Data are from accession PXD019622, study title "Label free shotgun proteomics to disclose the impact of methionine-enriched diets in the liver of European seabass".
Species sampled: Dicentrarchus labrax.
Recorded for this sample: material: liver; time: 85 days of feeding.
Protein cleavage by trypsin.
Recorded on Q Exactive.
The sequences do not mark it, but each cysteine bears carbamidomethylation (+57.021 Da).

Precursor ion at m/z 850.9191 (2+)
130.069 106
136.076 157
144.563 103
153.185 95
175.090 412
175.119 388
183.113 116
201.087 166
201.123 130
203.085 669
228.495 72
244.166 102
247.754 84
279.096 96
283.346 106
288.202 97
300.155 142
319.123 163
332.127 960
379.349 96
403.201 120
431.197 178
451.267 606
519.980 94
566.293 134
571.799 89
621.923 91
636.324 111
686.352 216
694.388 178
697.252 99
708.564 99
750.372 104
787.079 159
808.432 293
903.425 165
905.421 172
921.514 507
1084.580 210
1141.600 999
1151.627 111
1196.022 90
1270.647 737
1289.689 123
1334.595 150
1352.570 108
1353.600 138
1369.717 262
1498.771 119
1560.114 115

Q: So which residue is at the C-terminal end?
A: R (arginine).

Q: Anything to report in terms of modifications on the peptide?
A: No modifications to list.

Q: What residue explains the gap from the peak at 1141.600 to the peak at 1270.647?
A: The observed gap, 129.047, agrees with the residue mass of glutamate (E), 129.043.

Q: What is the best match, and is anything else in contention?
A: MAEVEGYINKDYLR (confidence 99%)

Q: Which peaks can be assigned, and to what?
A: 1141.600 y9+; 332.127 b3+; 1270.647 y10+; 203.085 b2+; 451.267 y3+; 921.514 y7+; 175.090 a2+; 175.119 y1+; 808.432 y6+; 1369.717 y11+; 1084.580 y8+; 694.388 y5+; 431.197 b4+; 201.087 internal AE; 136.076 imm. Y; 300.155 internal AEV; 566.293 y4+; 403.201 a4+; 288.202 y2+; 279.096 internal DY

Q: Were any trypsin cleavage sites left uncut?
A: Missed cleavage count: 1; located after K10.